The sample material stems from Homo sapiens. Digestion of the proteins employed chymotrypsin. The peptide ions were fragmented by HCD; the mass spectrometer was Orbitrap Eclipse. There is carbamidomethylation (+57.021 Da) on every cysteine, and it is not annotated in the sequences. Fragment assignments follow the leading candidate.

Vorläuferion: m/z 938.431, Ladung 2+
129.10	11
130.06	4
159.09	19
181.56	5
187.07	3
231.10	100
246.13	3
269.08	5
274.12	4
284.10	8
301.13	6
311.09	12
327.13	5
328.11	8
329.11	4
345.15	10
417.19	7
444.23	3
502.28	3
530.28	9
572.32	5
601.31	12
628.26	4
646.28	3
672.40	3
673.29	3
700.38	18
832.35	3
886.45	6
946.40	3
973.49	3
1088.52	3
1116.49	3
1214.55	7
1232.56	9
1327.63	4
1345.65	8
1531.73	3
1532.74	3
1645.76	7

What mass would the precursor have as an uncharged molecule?
1874.847 Da, the result of (m/z minus 1.00728) times 2.

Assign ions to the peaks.
mz,ion
159.09,imm W
187.07,int GE
231.10,y(2)
246.13,int CI-CO
274.12,int CI
301.13,int WN
327.13,y(3)-H2O
328.11,y(3)-NH3
417.19,b(4)
444.23,int CIAV
502.28,a(5)
530.28,b(5)
601.31,b(6)
700.38,b(7)
886.45,b(9)
973.49,b(10)
1088.52,b(11)
1214.55,b(13)-H2O
1232.56,b(13)
1327.63,b(14)-H2O
1345.65,b(14)
1531.73,b(15)
1532.74,b(15) iso1
1645.76,b(16)

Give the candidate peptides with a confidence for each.
GAKCIAVGESDGSIWNPD
Estimated confidence: 99%

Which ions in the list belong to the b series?
b4, b5, b6, b7, b9, b10, b11, b13, b14, b15 and b16.

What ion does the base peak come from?
Peak m/z 231.10 -> y(2): the last 2 residues (PD), charge 1+.

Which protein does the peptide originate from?
Glutamate dehydrogenase 2, mitochondrial (GLUD2, P49448), residues 324 to 341; it is shared, with other genes numbering 1.

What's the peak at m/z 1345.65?
m/z 1345.65 is identified as b(14), representing the first 14 residues (GAKCIAVGESDGSI), charge 1+.